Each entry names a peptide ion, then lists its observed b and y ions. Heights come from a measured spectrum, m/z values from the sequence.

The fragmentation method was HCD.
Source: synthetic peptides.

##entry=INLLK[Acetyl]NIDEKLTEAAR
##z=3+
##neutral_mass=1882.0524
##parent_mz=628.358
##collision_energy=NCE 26
175.119; 10 (y1+) / 228.134; 380 (b2+) /
317.193; 30 (y3+) / 341.218; 180 (b3+) /
394.735; 20 (y7++) / 446.236; 30 (y4+) /
454.302; 20 (b4+) / 459.256; 80 (y8++) /
516.770; 40 (y9++) / 547.283; 100 (y5+) /
573.312; 30 (y10++) / 624.408; 30 (b5+) /
630.333; 240 (y11++) / 660.367; 70 (y6+) /
715.386; 780 (y12++) / 738.451; 10 (b6+) /
771.928; 750 (y13++) / 788.462; 20 (y7+) /
819.459; 10 (b14++) / 828.470; 1000 (y14++) /
885.491; 520 (y15++) / 917.505; 30 (y8+) /
966.562; 10 (b8+) / 1032.532; 50 (y9+) /
1145.616; 20 (y10+) / 1259.659; 30 (y11+) /
1429.765; 10 (y12+)

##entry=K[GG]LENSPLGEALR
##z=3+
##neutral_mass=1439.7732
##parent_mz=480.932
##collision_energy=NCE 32
175.119; 100 (y1+) / 288.203; 30 (y2+) /
343.677; 20 (b5++) / 356.229; 40 (b2+) /
359.240; 130 (y3+) / 378.224; 120 (y7++) /
392.203; 20 (b6++) / 485.272; 60 (b3+) /
488.283; 90 (y4+) / 545.304; 1000 (y5+) /
599.315; 80 (b4+) / 658.388; 330 (y6+) /
686.347; 370 (b5+) / 755.441; 160 (y7+) /
783.400; 20 (b6+)

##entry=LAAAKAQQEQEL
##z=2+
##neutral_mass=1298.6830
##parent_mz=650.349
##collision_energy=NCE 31
132.102; 210 (y1+) / 185.128; 1000 (b2+) /
256.166; 380 (b3+) / 261.145; 190 (y2+) /
327.203; 230 (b4+) / 389.203; 140 (y3+) /
455.298; 60 (b5+) / 456.251; 250 (b9++) /
520.280; 170 (b10++) / 526.335; 170 (b6+) /
584.801; 220 (b11++) / 646.304; 70 (y5+) /
654.393; 320 (b7+) / 774.363; 50 (y6+) /
782.452; 260 (b8+) / 911.495; 400 (b9+) /
973.495; 110 (y8+) / 1039.553; 300 (b10+) /
1044.532; 120 (y9+) / 1115.569; 320 (y10+) /
1168.596; 70 (b11+) / 1186.606; 90 (y11+)

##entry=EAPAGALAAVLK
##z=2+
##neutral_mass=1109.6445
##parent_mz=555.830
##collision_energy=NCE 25
201.087; 20 (b2+) / 260.197; 10 (y2+) /
430.302; 10 (y4+) / 455.790; 1000 (y10++) /
491.308; 20 (y11++) / 501.340; 30 (y5+) /
614.424; 50 (y6+) / 685.461; 20 (y7+) /
742.482; 90 (y8+) / 813.519; 40 (y9+) /
910.572; 50 (y10+)

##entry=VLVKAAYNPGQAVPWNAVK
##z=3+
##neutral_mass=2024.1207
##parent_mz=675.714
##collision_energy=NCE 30
147.113; 60 (y1+) / 213.160; 280 (b2+) /
246.181; 10 (y2+) / 312.228; 20 (b3+) /
317.218; 20 (y3+) / 357.700; 160 (y6++) /
431.261; 50 (y4+) / 583.819; 160 (y11++) /
606.840; 40 (b12++) / 617.341; 60 (y5+) /
714.393; 1000 (y6+) / 813.462; 140 (y7+) /
857.457; 40 (y16++) / 859.504; 140 (b8+) /
884.499; 160 (y8+) / 906.991; 30 (y17++) /
1012.557; 30 (y9+) / 1013.578; 50 (b10+) /
1069.579; 80 (y10+) / 1166.632; 180 (y11+) /
1212.674; 40 (b12+)

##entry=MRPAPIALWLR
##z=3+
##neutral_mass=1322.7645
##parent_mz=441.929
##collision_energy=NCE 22
175.119; 90 (y1+) / 228.623; 30 (b4++) /
237.645; 60 (y3++) / 277.149; 1000 (b5++) /
288.203; 190 (y2+) / 294.187; 260 (y4++) /
329.705; 60 (y5++) / 333.691; 80 (b6++) /
369.210; 320 (b7++) / 425.752; 90 (b8++) /
456.239; 480 (b4+) / 474.282; 910 (y3+) /
553.292; 40 (b5+) / 587.366; 570 (y4+) /
658.404; 830 (y5+) / 666.376; 520 (b6+) /
737.413; 540 (b7+) / 771.488; 40 (y6+) /
850.497; 50 (b8+)

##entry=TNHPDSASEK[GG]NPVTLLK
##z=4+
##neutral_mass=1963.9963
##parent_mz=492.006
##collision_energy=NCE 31
147.113; 330 (y1+) / 187.144; 130 (y3++) /
216.098; 30 (b2+) / 260.197; 380 (y2+) /
283.122; 20 (b5++) / 326.638; 70 (b6++) /
335.729; 280 (y6++) / 353.157; 330 (b3+) /
373.281; 120 (y3+) / 432.525; 30 (b11+++) /
470.194; 30 (b9++) / 474.329; 1000 (y4+) /
513.819; 70 (y8++) / 565.237; 70 (b5+) /
573.397; 130 (y5+) / 591.263; 170 (b10++) /
648.284; 370 (b11++) / 652.269; 160 (b6+) /
670.450; 600 (y6+) / 696.811; 60 (b12++) /
723.306; 160 (b7+) / 784.493; 100 (y7+) /
810.338; 50 (b8+) / 939.380; 130 (b9+)

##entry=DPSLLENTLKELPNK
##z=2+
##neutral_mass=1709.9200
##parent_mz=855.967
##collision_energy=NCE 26
300.119; 43 (b3+) / 358.208; 435 (y3+) /
413.203; 87 (b4+) / 471.293; 130 (y4+) /
526.287; 87 (b5+) / 600.335; 43 (y5+) /
655.330; 87 (b6+) / 706.411; 43 (y12++) /
728.430; 43 (y6+) / 749.927; 87 (y13++) /
798.454; 1000 (y14++) / 1056.605; 87 (y9+) /
1185.647; 130 (y10+) / 1240.642; 87 (b11+) /
1298.731; 130 (y11+) / 1353.726; 217 (b12+)

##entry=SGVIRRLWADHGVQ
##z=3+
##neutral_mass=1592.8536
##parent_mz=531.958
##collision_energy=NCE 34
147.076; 560 (y1+) / 244.129; 20 (b3+) /
246.145; 60 (y2+) / 335.211; 20 (b6++) /
520.312; 10 (b9++) / 577.825; 1000 (b10++) /
646.355; 100 (b11++) / 674.865; 500 (b12++) /
675.873; 70 (y11++) / 724.399; 120 (b13++) /
725.407; 20 (y12++)